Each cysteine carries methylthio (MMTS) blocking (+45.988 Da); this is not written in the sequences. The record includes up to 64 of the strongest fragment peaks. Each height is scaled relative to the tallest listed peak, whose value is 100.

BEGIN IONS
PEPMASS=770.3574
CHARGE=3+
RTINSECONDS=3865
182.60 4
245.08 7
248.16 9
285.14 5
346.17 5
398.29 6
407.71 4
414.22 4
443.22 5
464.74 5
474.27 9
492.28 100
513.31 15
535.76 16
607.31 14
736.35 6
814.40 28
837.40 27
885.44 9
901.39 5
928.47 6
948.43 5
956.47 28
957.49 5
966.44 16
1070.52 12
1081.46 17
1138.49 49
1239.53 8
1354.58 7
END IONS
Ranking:
* RKLDEGDAANTGDETEDPFTK - 99%
Chemical formula: C95H149N27O40 | Monoisotopic mass: 2308.0455 Da | Error: +2.1 ppm | Intensity explained: 91% | Bond coverage: 14 of 20 | Source protein: Ubiquitin-conjugating enzyme E2 6 (UBC6, P33296) | Species: Saccharomyces cerevisiae | Neutral mass: 2308.050 Da
Peaks accounted for:
| m/z | ion |
|---|---|
| 492.28 | y4 |
| 1138.49 | y10 |
| 814.40 | b7 |
| 956.47 | b9 |
| 837.40 | y7 |
| 1081.46 | y9 |
| 966.44 | y8 |
| 535.76 | b10 2+ |
| 513.31 | b4 |
| 607.31 | y5 |
| 1070.52 | b10 |
| 885.44 | b8 |
| 474.27 | y4-H2O |
| 248.16 | y2 |
| 1239.53 | y11 |
| 245.08 | int DE |
| 398.29 | b3 |
| 736.35 | y6 |
| 948.43 | y8-H2O |
| 443.22 | b8 2+ |
| 346.17 | int PFT |
| 407.71 | b7 2+ |

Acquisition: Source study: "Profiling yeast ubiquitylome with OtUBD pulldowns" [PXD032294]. The sample was obtained from Saccharomyces cerevisiae. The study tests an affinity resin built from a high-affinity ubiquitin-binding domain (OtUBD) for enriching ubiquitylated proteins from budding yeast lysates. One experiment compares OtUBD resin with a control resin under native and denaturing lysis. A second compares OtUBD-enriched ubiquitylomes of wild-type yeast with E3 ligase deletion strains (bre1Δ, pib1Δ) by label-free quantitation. Conditions of this sample: material: whole cell lysate, affinity pulldown eluate; medium: YPD; time: mid-exponential phase. Protein cleavage by trypsin. The data come from Q Exactive.